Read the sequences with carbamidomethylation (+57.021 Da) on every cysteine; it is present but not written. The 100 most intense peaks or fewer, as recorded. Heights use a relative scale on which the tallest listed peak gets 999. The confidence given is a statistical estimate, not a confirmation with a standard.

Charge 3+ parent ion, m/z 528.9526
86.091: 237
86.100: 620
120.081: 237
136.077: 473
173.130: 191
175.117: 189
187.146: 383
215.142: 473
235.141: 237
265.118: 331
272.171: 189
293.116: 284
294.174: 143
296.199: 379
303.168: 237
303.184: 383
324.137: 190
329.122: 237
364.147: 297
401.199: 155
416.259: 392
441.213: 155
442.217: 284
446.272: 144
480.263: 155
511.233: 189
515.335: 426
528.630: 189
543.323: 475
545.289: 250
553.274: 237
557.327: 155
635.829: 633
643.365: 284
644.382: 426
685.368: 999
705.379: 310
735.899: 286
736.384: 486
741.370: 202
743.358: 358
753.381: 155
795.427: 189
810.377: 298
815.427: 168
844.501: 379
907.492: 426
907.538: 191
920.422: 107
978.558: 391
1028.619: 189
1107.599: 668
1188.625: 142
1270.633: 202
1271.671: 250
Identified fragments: y1 +R 175.117, y3 +GA 303.184, y4 +L 416.259, y5 +V 515.335, y6 +E 644.382, y8 +SI 844.501, y10 +AI 1028.619, y11 +C 1188.625, y12++ +P 643.365, b7 741.370, b8-H2O 810.377, immonium L/I 86.100
Rank 1: GLEPCAISIEVLGAR (0.99)
Modified residues: only the fixed ones | Monoisotopic mass: 1583.8341 Da | Mass error: +1.2 ppm | Matched intensity: 24% | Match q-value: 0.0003 | Order not shown by the fragments: G1-E3, A6-I7, S8-I9, G13-A14

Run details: The sample derives from Homo sapiens. Recorded for this sample: strain: induced pluripotent stem cell line 606A1, passage 46; material: cell lysate. Digestion: trypsin. Instrument used: TripleTOF 5600.